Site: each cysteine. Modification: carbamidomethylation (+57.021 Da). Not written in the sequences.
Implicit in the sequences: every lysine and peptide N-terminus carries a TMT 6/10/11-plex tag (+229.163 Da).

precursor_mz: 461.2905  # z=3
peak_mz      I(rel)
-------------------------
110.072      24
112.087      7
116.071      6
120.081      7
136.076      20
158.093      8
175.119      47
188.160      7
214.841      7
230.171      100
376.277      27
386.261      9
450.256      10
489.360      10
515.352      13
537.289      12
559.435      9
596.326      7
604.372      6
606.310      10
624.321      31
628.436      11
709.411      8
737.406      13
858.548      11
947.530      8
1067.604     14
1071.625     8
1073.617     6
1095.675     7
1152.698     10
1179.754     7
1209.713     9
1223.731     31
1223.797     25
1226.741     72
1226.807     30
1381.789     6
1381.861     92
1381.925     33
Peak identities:
  175.119 y1
  1095.675 y7
  450.256 b2
  537.289 b3
  624.321 b4
  737.406 b5
  604.372 b7^2
  158.093 y1-17
  515.352 y2-17
  628.436 y3-17
  606.310 b4-18
  596.326 a4
  709.411 a5
  1381.861 precursor
  112.087 Imm-R-17
  136.076 Imm-Y
  230.171 intact tag
Sequence: GYSSLLKR
ID confidence: firm
Mass error: +0.1 ppm
Share of listed intensity explained: 52%
Bond coverage: 6 of 7
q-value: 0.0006
Measured neutral mass: 1380.850 Da
Order taken from the database: L6-K7

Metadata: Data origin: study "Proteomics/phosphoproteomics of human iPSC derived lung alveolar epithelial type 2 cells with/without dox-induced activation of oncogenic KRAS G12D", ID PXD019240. The analysed material came from Homo sapiens. Recorded for this sample: strain: iPSC line with NKX2-1 GFP and SFTPC tdTomato reporters; material: iPSC-derived alveolar epithelial type 2 cells; genotype: doxycycline-inducible KRAS G12D in AAVS1; extract: whole proteome; tmt mix: doxycycline vs vehicle. Proteolytic enzyme: trypsin. Tandem mass spectra were obtained on Q Exactive HF-X. Processing: isotope clusters collapsed and converted to charge 1; other peaks left as measured.